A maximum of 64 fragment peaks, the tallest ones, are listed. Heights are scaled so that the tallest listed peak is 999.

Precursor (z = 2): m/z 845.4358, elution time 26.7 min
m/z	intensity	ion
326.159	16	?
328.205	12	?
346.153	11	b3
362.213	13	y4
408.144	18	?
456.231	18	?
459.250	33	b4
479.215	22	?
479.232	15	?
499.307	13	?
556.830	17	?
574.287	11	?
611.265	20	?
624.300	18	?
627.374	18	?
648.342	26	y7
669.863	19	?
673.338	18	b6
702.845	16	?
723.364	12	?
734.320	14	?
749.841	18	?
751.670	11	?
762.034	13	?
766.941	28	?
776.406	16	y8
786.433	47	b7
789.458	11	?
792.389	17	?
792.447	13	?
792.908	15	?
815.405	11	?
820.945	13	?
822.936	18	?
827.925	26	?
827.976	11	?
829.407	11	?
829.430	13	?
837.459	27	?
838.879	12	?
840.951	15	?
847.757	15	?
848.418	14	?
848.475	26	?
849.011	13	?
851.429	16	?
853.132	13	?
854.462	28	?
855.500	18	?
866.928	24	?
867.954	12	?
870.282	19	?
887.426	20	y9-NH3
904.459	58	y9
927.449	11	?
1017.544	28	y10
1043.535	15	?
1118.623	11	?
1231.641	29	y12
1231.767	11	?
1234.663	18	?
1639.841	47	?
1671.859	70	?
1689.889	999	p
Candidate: C(cam)KGLDVIQQAQSGTGK
ID confidence: high, 85%
Other contenders: another sequence or form [very low, 15%]
Modified residues: carbamidomethylation on C1; Molecular formula: C69H120N22O25S; Precursor mass error: +3.2 ppm; Explained intensity: 58%; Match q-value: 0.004; Precursor neutral mass: 1688.857 Da; Termini: one end was not made by the enzyme

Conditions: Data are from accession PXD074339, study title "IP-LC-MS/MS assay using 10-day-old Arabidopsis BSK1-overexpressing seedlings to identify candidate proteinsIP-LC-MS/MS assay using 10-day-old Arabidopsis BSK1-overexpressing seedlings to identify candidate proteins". Taxon: Arabidopsis thaliana. Experimental condition: material: seedlings; time: 10 days; extract: anti-GFP immunoprecipitation. The digest was prepared with trypsin. Run on timsTOF Pro, fragmented with CID.